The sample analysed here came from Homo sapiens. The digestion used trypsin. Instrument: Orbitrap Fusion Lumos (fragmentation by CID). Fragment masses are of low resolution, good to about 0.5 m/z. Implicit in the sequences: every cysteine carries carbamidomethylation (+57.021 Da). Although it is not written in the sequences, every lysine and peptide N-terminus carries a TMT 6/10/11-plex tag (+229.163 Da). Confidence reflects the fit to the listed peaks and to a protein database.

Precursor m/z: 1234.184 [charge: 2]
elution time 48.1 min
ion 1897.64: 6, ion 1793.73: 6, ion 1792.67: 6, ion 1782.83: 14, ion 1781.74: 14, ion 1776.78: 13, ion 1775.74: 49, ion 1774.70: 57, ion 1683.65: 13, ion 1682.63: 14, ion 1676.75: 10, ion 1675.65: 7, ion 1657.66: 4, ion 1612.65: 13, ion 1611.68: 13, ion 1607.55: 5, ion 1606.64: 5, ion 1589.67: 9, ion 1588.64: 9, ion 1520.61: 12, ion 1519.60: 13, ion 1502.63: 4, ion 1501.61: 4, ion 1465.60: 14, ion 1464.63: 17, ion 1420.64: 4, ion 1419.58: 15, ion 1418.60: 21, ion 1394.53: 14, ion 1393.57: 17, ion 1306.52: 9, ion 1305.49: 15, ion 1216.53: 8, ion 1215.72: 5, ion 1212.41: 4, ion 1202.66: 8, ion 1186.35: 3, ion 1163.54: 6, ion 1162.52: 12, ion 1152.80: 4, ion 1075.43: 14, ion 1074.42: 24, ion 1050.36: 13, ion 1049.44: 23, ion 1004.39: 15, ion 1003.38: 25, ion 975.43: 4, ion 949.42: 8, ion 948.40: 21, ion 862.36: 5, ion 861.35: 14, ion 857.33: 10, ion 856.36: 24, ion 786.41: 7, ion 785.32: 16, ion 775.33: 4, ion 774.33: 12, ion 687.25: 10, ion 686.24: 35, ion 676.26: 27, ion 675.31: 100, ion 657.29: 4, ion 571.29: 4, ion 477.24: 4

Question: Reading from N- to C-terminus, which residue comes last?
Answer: That is lysine (K).

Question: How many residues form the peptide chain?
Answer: 19 residues in total.

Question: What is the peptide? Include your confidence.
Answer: VIEDVAFACALTSSVPTTK
Probability: 99%

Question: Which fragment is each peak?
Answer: y(2) at 477.24 | y(4) at 675.31 | y(5) at 774.33 | y(6) at 861.35 | y(7) at 948.40 | y(8) at 1049.44 | y(9) at 1162.52 | y(11) at 1393.57 | y(12) at 1464.63 | y(13) at 1611.68 | y(14) at 1682.63 | y(15) at 1781.74 | b(3) at 571.29 | b(4) at 686.24 | b(5) at 785.32 | b(6) at 856.36 | b(7) at 1003.38 | b(8) at 1074.42 | b(10) at 1305.49 | b(11) at 1418.60 | b(12) at 1519.60 | b(13) at 1606.64 | b(15) at 1792.67 | y(4)-H2O at 657.29 | b(12)-H2O at 1501.61 | b(13)-H2O at 1588.64 | b(14)-H2O at 1675.65 | b(15)-H2O at 1774.70 | a(7) at 975.43 | y(10)-NH3 or b(9)-H2O at 1216.53 | y(4) iso1 at 676.26 | b(4) iso1 at 687.25 | y(5) iso1 at 775.33 | b(5) iso1 at 786.41 | b(6) iso1 at 857.33 | y(6) iso1 at 862.36 | y(7) iso1 at 949.42 | b(7) iso1 at 1004.39 | y(8) iso1 at 1050.36 | b(8) iso1 at 1075.43 | y(9) iso1 at 1163.54 | b(10) iso1 at 1306.52 | y(11) iso1 at 1394.53 | b(11) iso1 at 1419.58 | y(12) iso1 at 1465.60 | b(12) iso1 at 1520.61 | b(13) iso1 at 1607.55 | y(13) iso1 at 1612.65 | y(14) iso1 at 1683.65 | b(15)-H2O iso1 at 1775.74 | y(15) iso1 at 1782.83 | b(15) iso1 at 1793.73